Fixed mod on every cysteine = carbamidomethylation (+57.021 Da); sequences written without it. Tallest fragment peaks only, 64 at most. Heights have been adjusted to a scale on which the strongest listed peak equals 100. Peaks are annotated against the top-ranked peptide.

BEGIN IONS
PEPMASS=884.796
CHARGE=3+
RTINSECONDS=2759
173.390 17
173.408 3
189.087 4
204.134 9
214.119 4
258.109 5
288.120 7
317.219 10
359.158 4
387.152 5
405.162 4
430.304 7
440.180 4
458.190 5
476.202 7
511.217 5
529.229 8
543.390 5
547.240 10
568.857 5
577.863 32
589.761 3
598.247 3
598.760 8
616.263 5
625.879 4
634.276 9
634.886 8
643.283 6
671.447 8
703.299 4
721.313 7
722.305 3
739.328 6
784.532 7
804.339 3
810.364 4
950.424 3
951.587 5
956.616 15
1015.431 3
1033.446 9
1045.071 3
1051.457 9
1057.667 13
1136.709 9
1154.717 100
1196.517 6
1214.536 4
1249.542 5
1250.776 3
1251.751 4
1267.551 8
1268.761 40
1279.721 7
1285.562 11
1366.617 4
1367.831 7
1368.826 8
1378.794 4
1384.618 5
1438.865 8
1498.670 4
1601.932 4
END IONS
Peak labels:
204.13 y2 +GK
317.22 y3 +L
430.30 y4 +L
543.39 y5 +L
671.45 y6 +Q
784.53 y7 +L
956.62 y9 +AT
1057.67 y10 +T
1154.72 y11 +P
577.86 y11++
1268.76 y12 +N
634.89 y12++
1367.83 y13 +V
1438.87 y14 +A
1601.93 y15 +Y
189.09 b2 +ST
405.16 b4 +SE
476.20 b5 +A
547.24 b6 +A
634.28 b7 +S
1051.46 b11
1214.54 b12 +Y
1285.56 b13 +A
1384.62 b14 +V
1498.67 b15 +N
1136.71 y11-H2O
568.86 y11-H2O++
625.88 y12-H2O++
1045.07 y20-NH3++
258.11 b3-H2O
387.15 b4-H2O
458.19 b5-H2O
529.23 b6-H2O
616.26 b7-H2O
703.30 b8-H2O
804.34 b9-H2O
1033.45 b11-H2O
1196.52 b12-H2O
1267.55 b13-H2O
1366.62 b14-H2O
214.12 VN internal
288.12 SEA internal
359.16 SEAA internal
1368.83 y13 isotope
Assignment: STSEAASSTQTYAVNPTATLQLLLGK
Reliability: firm
Chemical formula: C114H190N30O42
Matched intensity: 81%
Bond coverage: 18 of 25
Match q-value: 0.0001
Taxon: Ferrimicrobium acidiphilum
Measured neutral mass: 2651.366 Da

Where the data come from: Biological source: Ferrimicrobium acidiphilum DSM 19497. Experimental condition: run type: fraction series; strain: DSM 19497; material: cells; fraction: basic reverse phase fraction 05. Peptides were generated by digestion with trypsin. Spectra were recorded on Orbitrap Fusion using HCD fragmentation.